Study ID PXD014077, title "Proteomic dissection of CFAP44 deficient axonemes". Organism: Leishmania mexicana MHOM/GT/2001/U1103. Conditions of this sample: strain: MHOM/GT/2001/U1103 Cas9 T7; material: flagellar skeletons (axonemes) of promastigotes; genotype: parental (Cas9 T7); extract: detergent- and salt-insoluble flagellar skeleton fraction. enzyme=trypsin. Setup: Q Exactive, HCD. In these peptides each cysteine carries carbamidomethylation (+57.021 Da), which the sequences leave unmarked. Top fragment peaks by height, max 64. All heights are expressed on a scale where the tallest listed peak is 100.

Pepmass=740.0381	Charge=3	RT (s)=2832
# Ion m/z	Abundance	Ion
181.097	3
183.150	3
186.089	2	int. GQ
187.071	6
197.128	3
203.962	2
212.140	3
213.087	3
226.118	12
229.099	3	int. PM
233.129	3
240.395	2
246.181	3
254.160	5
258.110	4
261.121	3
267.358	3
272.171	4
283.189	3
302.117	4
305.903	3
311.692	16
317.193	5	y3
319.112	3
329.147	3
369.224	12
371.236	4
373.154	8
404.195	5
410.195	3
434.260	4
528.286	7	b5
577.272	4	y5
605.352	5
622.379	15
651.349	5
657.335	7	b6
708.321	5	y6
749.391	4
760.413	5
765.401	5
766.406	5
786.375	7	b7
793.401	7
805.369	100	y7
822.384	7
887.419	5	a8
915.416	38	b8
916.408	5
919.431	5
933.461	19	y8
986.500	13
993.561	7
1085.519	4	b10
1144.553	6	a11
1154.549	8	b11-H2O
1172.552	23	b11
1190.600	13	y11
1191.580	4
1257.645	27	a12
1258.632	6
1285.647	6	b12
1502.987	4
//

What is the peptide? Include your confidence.
SRGQVEEELGSIKPMMEAAR
Match confidence: 99%

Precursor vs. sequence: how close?
That is an error of +1.9 ppm, since the calculated m/z is 740.0367.

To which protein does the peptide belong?
Cytoplasmic dynein 2 heavy chain 1 (LMXM_27_1750, E9AZ75), residues 3136 to 3155.

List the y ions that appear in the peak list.
y3, y5, y6, y7, y8 and y11.

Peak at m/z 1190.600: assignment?
You are looking at y11 at m/z 1190.600, which corresponds to the last 11 residues (GSIKPMMEAAR), charge 1+.